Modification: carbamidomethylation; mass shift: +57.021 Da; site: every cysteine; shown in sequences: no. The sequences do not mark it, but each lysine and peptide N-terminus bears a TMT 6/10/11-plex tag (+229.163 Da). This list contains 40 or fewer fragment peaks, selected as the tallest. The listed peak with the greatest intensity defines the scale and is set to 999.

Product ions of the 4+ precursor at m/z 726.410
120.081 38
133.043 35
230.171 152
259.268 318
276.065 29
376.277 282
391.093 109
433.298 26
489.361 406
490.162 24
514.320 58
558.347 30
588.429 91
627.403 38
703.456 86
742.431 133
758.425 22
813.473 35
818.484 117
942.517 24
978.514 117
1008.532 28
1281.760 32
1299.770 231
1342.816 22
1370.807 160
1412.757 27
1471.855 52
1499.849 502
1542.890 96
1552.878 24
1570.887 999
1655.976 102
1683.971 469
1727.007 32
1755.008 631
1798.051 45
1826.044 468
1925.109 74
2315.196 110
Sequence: LGNLDAEKAEAIAAVCDDVLK 99%
Modified residues: only the fixed ones; Bonds covered: 18 of 20; Protein match: Fumarate hydratase class II (fumC, P07343); Species: Bacillus subtilis; Measured neutral mass: 2901.611 Da; Residues the ladder does not order: L1-N3
Labelled peaks: 133.04 (immonium C(cam)), 230.17 (tag ion), 276.07 (internal-CD), 376.28 (y1), 391.09 (internal-CDD), 489.36 (y2), 490.16 (internal-VCDD), 514.32 (b3), 558.35 (internal-AEK), 588.43 (y3), 627.40 (b4), 703.46 (y4), 742.43 (b5), 813.47 (b6), 818.48 (y5), 942.52 (b7), 978.51 (y6), 1281.76 (b8-H2O), 1299.77 (b8), 1342.82 (a9), 1370.81 (b9), 1471.86 (a10), 1499.85 (b10), 1542.89 (a11), 1552.88 (b11-H2O), 1570.89 (b11), 1655.98 (a12), 1683.97 (b12), 1727.01 (a13), 1755.01 (b13), 1798.05 (a14), 1826.04 (b14), 1925.11 (b15), 2315.20 (b18)

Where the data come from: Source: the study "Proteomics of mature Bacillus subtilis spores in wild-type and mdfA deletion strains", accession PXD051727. Organism(s): Bacillus subtilis PY79. Sample details: strain: PY79; material: mature spores; extract: high pH reversed-phase peptide fraction; fraction: 4. Protein cleavage by trypsin. Acquired on Orbitrap Fusion.